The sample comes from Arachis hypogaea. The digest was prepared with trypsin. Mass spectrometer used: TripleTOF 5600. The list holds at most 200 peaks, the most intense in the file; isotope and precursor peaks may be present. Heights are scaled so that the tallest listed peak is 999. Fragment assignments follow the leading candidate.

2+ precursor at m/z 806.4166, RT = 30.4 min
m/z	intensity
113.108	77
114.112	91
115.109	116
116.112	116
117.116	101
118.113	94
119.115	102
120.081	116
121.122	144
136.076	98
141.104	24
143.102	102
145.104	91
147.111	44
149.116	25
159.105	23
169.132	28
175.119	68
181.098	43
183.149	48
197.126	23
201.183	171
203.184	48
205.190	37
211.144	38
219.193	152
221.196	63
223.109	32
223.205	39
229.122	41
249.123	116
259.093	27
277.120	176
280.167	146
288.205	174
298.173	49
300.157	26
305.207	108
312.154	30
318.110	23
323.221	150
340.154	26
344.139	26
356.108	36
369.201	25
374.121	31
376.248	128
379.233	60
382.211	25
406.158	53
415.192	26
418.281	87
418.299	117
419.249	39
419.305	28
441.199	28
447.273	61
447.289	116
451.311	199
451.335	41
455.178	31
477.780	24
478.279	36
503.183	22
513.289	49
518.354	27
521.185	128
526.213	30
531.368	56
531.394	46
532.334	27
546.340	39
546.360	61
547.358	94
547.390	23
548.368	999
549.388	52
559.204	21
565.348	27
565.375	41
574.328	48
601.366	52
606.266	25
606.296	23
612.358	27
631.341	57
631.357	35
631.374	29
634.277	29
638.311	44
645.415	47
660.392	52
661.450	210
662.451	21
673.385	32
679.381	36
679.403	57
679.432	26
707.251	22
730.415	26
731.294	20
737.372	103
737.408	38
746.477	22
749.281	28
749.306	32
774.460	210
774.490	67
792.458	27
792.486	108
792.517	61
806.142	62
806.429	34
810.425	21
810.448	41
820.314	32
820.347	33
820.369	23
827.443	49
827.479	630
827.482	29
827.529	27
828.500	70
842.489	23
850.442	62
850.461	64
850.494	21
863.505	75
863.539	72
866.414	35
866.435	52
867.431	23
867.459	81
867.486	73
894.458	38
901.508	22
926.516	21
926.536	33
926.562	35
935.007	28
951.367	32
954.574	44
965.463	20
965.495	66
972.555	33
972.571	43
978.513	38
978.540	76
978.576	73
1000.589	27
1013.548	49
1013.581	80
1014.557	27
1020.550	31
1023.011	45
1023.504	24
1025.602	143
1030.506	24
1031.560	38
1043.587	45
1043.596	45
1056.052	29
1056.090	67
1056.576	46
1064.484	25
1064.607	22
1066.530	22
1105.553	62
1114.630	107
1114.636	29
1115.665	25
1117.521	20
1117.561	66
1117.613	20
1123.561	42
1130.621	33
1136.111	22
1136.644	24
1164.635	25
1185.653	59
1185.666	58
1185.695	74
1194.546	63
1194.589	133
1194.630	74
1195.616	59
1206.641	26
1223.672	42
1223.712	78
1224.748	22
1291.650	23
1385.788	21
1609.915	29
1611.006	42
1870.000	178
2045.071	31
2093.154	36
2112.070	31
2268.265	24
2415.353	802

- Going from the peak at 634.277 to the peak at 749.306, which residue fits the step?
  Subtraction gives 115.029, which matches the residue mass of aspartate (D) (115.027).

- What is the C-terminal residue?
  Lysine, i.e. K.

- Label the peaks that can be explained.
  451.311 [y(1)+] | 548.368 [y(2)+] | 661.450 [y(3)+] | 792.486 [y(4)+] | 863.539 [y(5)+] | 978.576 [y(6)+] | 1206.641 [y(8)+] | 277.120 [b(2)+] | 406.158 [b(3)+] | 521.185 [b(4)+] | 634.277 [b(5)+] | 749.306 [b(6)+] | 820.347 [b(7)+] | 951.367 [b(8)+] | 503.183 [b(4)-H2O+] | 731.294 [b(6)-H2O+] | 249.123 [a(2)+] | 318.110 [internal DAM] | 113.108 [reporter] | 114.112 [reporter] | 115.109 [reporter] | 116.112 [reporter] | 117.116 [reporter] | 118.113 [reporter] | 119.115 [reporter] | 121.122 [reporter] | 662.451 [y(3)+ 13C]

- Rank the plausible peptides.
  FEEDLDAMLPK(itraq8) [confident]

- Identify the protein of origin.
  Formate dehydrogenase, mitochondrial (Ahy_A05g022553, A0A444Z225), residues 242 to 252.

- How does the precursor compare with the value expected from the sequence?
  theoretical_mz=806.4157; error=+1.1 ppm.